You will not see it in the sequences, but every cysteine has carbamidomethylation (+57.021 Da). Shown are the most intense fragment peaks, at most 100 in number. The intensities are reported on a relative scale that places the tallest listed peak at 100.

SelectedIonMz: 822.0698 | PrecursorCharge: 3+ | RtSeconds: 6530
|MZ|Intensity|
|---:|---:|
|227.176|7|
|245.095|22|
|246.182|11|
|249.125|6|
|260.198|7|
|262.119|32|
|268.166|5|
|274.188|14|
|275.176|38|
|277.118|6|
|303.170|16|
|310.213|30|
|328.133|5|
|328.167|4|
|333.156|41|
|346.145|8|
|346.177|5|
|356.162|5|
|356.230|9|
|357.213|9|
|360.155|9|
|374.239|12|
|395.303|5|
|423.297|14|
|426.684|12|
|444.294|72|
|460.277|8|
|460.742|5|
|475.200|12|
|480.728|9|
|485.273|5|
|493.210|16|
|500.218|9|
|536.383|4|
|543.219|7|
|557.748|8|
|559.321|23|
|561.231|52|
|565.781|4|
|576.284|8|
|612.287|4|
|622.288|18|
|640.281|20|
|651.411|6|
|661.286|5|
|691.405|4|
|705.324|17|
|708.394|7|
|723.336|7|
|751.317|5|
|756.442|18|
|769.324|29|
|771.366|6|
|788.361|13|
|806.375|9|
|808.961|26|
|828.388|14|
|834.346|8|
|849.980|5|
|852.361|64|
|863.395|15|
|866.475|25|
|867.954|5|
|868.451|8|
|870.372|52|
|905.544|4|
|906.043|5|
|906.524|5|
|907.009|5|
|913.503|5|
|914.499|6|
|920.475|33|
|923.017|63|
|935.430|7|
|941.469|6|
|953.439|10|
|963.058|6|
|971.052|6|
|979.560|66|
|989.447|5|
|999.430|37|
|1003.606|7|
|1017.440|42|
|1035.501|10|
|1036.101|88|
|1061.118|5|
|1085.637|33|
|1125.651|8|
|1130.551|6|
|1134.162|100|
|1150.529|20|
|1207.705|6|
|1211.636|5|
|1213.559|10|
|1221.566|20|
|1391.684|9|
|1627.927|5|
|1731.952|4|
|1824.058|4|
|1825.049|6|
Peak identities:
  260.198 y(2)
  460.277 y(4)
  708.394 y(6)
  920.475 y(8)
  460.742 y(8)^2+
  1035.501 y(9)
  1150.529 y(10)
  1221.566 y(11)
  1391.684 y(13)
  303.170 b(2)
  863.395 b(8)
  1130.551 b(11)
  275.176 a(2)
Likeliest peptide: [+26.0157]-LYPGGSFDPLGLADDPDTFAELK
Probability correct: 40%
Measured neutral mass: 2463.188 Da

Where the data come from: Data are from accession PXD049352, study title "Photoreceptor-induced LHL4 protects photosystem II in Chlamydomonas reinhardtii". The sample originates from Chlamydomonas reinhardtii. Peptides were generated by digestion with trypsin. Instrument for these spectra: Orbitrap Exploris 480.